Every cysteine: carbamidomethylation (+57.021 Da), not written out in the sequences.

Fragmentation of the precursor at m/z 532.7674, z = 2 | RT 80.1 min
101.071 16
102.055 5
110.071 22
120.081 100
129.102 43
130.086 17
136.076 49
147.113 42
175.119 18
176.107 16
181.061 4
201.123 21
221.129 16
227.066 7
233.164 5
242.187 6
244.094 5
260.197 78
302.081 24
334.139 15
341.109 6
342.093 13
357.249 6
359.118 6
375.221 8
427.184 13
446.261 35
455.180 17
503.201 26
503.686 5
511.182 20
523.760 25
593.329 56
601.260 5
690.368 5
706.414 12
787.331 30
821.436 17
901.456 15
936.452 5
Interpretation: QDDLFADLK
ID confidence: very strong, 99%
Alternative assignments: n/a
Molecular formula: C47H73N11O17 | Calculated monoisotopic mass: 1063.5186 Da | Precursor error: +1.6 ppm | Bond coverage: 8 of 8 | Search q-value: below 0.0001
Labelled peaks: 101.07 (a1), 120.08 (imm(F)), 129.10 (y1-H2O), 130.09 (y1-NH3), 147.11 (y1), 227.07 (b2-NH3), 242.19 (y2-H2O), 244.09 (b2), 260.20 (y2), 334.14 (internal FAD), 341.11 (b3-H2O), 342.09 (b3-NH3), 359.12 (b3), 375.22 (y3), 446.26 (y4), 455.18 (b4-NH3), 523.76 (parent-H2O^2), 593.33 (y5), 601.26 (b5-H2O), 706.41 (y6), 787.33 (b7-H2O), 821.44 (y7), 936.45 (y8)

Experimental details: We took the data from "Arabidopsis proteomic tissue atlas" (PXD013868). This one is from Arabidopsis thaliana. Sample conditions: strain: Columbia-0; genotype: wild type. Protease: trypsin. Fragmentation by HCD; spectra measured on Q Exactive HF.